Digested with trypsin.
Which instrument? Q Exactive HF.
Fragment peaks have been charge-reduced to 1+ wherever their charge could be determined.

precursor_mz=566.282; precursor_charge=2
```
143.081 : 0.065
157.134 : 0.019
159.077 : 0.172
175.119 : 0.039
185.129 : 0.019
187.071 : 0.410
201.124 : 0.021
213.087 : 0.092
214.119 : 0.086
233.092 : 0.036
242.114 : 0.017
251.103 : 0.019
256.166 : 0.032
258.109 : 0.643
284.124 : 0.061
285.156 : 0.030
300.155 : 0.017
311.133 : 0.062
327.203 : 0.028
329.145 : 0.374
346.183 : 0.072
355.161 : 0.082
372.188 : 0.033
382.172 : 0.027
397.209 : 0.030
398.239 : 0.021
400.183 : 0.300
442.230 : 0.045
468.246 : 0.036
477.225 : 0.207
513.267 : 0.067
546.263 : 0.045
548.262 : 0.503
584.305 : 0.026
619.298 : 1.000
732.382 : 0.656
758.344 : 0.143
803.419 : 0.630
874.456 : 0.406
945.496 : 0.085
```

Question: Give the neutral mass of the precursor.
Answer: The calculation (m/z − 1.00728) × 2 returns 1130.549 Da.

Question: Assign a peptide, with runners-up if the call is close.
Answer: DAAAALAAMNGR
Estimated confidence: secure, 99%

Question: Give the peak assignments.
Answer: int. AA = 143.081, int. AL-28 = 157.134, a2 = 159.077, y1 = 175.119, int. AL = 185.129, b2 = 187.071, int. AAA = 214.119, int. AAL = 256.166, b3 = 258.109, int. AAAA = 285.156, b4-18 = 311.133, int. AAAL = 327.203, b4 = 329.145, y3 = 346.183, a5 = 372.188, b5-18 = 382.172, b5 = 400.183, y4 = 477.225, b6 = 513.267, y5 = 548.262, b7 = 584.305, y6 = 619.298, y7 = 732.382, y8 = 803.419, y9 = 874.456, y10 = 945.496

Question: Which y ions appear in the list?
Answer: y1, y3, y4, y5, y6, y7, y8, y9 and y10.